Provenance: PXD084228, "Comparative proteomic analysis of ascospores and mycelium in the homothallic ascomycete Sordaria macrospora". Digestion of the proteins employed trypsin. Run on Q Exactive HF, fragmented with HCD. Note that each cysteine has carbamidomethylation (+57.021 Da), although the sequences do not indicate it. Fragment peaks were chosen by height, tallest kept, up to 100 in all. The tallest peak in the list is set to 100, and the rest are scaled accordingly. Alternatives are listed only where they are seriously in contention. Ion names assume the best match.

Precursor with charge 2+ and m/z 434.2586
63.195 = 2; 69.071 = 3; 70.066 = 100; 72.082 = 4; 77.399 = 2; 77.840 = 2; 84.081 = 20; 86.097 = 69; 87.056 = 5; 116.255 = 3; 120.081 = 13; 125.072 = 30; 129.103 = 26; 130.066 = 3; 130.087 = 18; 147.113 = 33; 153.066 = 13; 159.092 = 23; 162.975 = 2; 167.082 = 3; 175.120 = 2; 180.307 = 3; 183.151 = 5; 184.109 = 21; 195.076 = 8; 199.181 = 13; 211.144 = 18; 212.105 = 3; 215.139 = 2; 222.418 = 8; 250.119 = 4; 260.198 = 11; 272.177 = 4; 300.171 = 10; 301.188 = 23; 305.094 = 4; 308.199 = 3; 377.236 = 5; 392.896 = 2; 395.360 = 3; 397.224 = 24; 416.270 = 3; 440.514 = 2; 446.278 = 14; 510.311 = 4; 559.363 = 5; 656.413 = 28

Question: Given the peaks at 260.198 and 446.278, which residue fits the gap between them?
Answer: The spacing comes out at 186.080. That corresponds to tryptophan (W), residue mass 186.079.

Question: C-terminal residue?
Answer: Lysine (K).

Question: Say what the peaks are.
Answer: y1 +K (147.113), y2 +L (260.198), y3 +W (446.278), y4 +L (559.363), y5 +P (656.413), y6 2+ +P (377.236), b2 +NP (212.105), y1-H2O (129.103), y1-NH3 (130.087), b2-NH3 (195.076), a1 (87.056), a2 (184.109), internal PL-CO (183.151), internal PL (211.144), internal LW-CO (272.177), internal LW (300.171), internal PPL (308.199), internal PLW (397.224), internal PLWL (510.311), immonium P (70.066), immonium K-NH3 (84.081), immonium L/I (86.097), immonium W (159.092)

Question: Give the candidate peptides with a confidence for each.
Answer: NPPLWLK 99%